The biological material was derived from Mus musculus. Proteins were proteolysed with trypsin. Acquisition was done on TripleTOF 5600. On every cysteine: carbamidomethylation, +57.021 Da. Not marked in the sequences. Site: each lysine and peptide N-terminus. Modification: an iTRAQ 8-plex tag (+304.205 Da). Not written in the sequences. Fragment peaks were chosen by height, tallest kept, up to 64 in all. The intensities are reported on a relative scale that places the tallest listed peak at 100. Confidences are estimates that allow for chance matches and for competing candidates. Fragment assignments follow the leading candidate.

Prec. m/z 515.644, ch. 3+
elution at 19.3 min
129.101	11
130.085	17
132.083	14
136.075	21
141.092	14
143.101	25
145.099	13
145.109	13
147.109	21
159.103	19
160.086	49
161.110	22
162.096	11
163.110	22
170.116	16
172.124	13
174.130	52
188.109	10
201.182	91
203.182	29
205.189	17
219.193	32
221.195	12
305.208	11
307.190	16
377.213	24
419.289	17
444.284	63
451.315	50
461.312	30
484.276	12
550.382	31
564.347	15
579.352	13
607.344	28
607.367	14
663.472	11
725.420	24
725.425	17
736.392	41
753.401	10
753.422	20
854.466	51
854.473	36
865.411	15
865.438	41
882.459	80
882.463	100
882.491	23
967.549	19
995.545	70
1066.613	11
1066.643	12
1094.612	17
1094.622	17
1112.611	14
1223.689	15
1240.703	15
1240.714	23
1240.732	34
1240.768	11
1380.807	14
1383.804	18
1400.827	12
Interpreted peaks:
- immonium Y, 136.075
- b3^2+, 377.213
- y1, 451.315
- b1, 461.312
- y2, 550.382
- b2-NH3, 607.344
- y3, 663.472
- a3, 725.425
- b3-NH3, 736.392
- b3, 753.422
- a4, 854.466
- b4-NH3, 865.438
- b4, 882.463
- a5, 967.549
- b5, 995.545
- y6-H2O, 1066.613
- b6, 1094.612
Peptide: RYEEIVK [secure, 98%]
Modified residues: only the fixed ones
Molecular formula: C56[13C]14H117N17[15N]2O19
Calculated monoisotopic mass: 1543.9184 Da
Bonds covered: 5 of 6
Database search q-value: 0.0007
Protein: Elongation factor 1-alpha 1 (Eef1a1, P10126)
Residues: 166-172
Taxon: Mus musculus